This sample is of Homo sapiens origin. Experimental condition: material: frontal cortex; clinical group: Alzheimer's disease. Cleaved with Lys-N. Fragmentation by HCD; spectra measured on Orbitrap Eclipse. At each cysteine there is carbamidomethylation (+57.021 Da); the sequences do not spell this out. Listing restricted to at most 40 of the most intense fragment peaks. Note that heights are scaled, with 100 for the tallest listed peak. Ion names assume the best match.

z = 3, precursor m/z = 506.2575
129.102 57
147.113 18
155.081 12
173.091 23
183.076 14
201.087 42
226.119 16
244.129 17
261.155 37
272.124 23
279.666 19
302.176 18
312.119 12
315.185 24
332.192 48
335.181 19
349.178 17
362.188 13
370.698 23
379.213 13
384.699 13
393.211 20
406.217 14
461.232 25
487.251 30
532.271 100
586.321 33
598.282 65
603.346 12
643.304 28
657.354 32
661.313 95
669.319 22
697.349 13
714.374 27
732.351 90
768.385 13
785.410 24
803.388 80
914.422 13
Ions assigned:
- 147.113: y1
- 261.155: y2
- 332.192: y3
- 461.232: y4
- 532.271: y5
- 661.313: y6
- 732.351: y7
- 803.388: y8
- 129.102: b2^2
- 487.251: b4
- 244.129: b4^2
- 586.321: b5
- 714.374: b6
- 785.410: b7
- 393.211: b7^2
- 643.304: y6-H2O
- 914.422: y9-NH3
- 697.349: b6-NH3
- 349.178: b6-NH3^2
- 768.385: b7-NH3
- 384.699: b7-NH3^2
- 173.091: int(AE-CO)
- 183.076: int(AE-H2O)
- 201.087: int(AE)
- 272.124: int(AAE)
Suggested sequence: KKDDVQAAEAEANK
P(correct): 99%
Next best: none in contention
Molecular formula: C62H105N19O25
Matched intensity: 74%
Cleavages seen: 11 of 13
Protein's organism: Homo sapiens
Order not fixed by the main ion series: none